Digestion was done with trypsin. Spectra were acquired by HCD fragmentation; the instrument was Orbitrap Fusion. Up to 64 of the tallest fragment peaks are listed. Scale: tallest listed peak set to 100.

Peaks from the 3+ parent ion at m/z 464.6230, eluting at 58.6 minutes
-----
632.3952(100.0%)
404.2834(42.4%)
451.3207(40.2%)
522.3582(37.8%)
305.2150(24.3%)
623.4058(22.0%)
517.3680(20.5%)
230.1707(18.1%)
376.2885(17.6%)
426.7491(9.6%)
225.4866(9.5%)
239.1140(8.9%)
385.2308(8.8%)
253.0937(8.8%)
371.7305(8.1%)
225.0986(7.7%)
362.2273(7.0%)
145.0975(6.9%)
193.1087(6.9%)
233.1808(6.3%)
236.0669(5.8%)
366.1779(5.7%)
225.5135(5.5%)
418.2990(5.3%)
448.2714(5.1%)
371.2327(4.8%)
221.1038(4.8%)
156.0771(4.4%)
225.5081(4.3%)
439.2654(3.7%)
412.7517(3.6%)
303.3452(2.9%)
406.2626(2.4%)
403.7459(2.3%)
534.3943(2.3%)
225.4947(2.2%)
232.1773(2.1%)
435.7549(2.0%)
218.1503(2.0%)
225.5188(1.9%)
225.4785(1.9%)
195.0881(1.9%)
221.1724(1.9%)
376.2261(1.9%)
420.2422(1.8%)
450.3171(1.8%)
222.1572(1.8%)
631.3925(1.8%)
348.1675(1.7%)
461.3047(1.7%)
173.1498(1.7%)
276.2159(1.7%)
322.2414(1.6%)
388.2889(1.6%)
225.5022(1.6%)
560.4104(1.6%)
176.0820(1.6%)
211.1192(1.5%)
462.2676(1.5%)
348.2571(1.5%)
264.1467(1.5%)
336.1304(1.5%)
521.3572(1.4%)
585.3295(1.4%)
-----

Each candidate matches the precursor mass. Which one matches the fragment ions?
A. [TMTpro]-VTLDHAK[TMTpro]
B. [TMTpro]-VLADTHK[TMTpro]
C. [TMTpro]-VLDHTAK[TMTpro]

[TMTpro]-VLDHTAK[TMTpro], option C. Tally of matched b and y ions: 4 for A, 3 for B and 8 for C.

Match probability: 95%
Identified fragments:
ion	m/z
int HT-CO	211.12
int HT-H2O	221.10
int DH-CO	225.10
int HT	239.11
int DH	253.09
tag ion	305.22
int LDH	366.18
y4-H2O 2+	371.73
b4-H2O 2+	376.23
a1	376.29
b4 2+	385.23
b1	404.28
b5-H2O 2+	426.75
b5 2+	435.75
y1	451.32
b6-H2O 2+	462.27
b2	517.37
y2	522.36
y3	623.41
b3	632.40